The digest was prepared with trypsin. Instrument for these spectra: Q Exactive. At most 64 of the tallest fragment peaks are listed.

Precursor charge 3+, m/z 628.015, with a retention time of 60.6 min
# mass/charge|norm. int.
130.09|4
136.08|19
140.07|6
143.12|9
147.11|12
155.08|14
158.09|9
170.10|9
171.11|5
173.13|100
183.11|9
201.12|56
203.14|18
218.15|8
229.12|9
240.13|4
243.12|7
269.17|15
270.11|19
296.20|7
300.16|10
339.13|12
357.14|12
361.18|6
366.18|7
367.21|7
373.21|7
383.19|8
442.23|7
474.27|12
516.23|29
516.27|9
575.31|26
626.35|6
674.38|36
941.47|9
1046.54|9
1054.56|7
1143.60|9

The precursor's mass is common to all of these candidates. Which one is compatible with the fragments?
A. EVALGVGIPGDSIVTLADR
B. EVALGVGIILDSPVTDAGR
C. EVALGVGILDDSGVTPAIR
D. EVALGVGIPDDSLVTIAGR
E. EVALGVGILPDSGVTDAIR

It's A: EVALGVGIPGDSIVTLADR.

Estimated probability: 99%
Fragment ions:
a2: 201.12
y6: 674.38
y5: 575.31
internal PGD: 270.11
internal PGDS: 357.14
y4: 474.27
b3: 300.16
y11: 1143.60
y1-NH3: 158.09
y10: 1046.54
b2: 229.12
internal IPGD: 383.19
b7: 626.35
y3: 361.18